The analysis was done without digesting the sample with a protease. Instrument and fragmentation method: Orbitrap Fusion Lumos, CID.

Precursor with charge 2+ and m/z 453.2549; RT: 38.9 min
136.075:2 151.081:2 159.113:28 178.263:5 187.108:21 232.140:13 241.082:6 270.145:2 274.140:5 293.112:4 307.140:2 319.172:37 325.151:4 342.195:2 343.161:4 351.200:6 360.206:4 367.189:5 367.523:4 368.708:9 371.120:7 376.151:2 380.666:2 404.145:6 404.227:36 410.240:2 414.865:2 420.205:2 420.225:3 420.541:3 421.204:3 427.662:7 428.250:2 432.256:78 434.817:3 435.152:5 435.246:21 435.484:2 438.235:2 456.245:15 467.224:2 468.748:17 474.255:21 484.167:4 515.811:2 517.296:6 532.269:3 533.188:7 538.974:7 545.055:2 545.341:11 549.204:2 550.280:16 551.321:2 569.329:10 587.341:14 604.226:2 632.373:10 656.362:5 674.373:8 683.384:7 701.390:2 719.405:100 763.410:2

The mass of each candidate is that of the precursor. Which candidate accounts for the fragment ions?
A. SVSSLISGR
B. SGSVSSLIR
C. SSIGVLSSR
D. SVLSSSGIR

Choice A, SVSSLISGR. Totals of matched b and y ions: 12 for A, 0 for B, 0 for C and 5 for D.

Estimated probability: 99%
What each peak is: y(7) = 719.405, y(4) = 432.256, y(3) = 319.172, a(2) = 159.113, b(2) = 187.108, b(5) = 474.255, b(5)-H2O = 456.245, b(6) = 587.341, y(2) = 232.140, y(5) = 545.341, b(6)-H2O = 569.329, y(6) = 632.373, b(7) = 674.373, y(7)-H2O(2+) = 351.200, b(3) = 274.140, b(7)-H2O = 656.362, b(4)-H2O = 343.161, y(7)(2+) = 360.206, y(7)-H2O = 701.390